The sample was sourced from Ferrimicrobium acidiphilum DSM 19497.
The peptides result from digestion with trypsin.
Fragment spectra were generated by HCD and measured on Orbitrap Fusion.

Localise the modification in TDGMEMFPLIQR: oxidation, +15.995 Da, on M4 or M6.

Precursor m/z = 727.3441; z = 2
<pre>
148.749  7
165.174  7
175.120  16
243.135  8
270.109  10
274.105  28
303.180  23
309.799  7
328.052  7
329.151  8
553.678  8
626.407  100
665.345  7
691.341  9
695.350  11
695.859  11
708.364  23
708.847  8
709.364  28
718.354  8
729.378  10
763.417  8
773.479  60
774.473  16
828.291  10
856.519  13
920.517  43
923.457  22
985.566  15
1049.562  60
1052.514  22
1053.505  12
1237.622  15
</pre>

The ion evidence from y7 at 920.517 and y8 at 1049.562 matches a modified M6 and not a modification on M4. Modified at M6: TDGMEM[+15.9949]FPLIQR.

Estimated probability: 0.99
Peak labels: 626.407 y5, 773.479 y6, 1049.562 y8, 920.517 y7, 274.105 b3, 303.180 y2, 175.120 y1, 1237.622 y10, 856.519 y7-64, 695.350 p-64^2+, 828.291 b7, 718.354 p-18^2+